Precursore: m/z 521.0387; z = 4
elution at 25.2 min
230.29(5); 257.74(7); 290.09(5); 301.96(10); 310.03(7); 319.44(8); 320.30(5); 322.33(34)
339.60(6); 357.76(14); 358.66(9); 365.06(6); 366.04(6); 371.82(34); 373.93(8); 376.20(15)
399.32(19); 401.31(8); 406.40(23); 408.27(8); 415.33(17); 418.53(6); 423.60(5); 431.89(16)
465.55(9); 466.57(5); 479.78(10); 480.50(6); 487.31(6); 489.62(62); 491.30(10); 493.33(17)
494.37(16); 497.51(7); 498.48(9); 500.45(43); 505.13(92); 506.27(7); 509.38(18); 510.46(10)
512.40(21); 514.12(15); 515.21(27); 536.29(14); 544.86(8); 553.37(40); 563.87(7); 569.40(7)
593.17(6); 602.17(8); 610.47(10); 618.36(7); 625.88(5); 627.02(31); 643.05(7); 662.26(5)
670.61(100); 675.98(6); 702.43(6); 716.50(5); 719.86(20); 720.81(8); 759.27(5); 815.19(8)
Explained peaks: 376.20 is y1 +K[TMT6plex]; 505.13 is y2 +E; 431.89 is y3++ +K[TMT6plex]; 553.37 is y5++ +QD; 627.02 is y6++ +F; 670.61 is y7++ +S; 719.86 is y8++ +V; 514.12 is b2 +[TMT6plex]-M[Oxidation]H; 643.05 is b3 +E; 322.33 is b3++; 371.82 is b4++ +V; 415.33 is b5++ +S; 610.47 is b8++ +FQD; 479.78 is b6-H2O++; 506.27 is y2 iso1
Proposed sequence: [TMT6plex]-M[Oxidation]HEVSFQDK[TMT6plex]EK[TMT6plex] 0.99
Calculated mass: 2080.1232 Da
Matched intensity: 46%
Backbone bonds with an ion: 8 of 10
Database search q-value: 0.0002
Protein: Kinesin heavy chain isoform 5C (KIF5C, O60282)
Protein's organism: Homo sapiens

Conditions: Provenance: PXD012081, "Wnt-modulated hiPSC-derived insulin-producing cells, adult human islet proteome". Origin (species): Homo sapiens. Experimental condition: run type: fraction series; material: hiPSC-derived pancreatic endocrine cells and adult pancreatic islets (mixed in TMT pool); extract: basic pH reversed-phase peptide fraction. For digestion, trypsin was used. Instrument = Orbitrap Fusion; fragmentation = CID. Fragment m/z values are accurate only to about 0.5.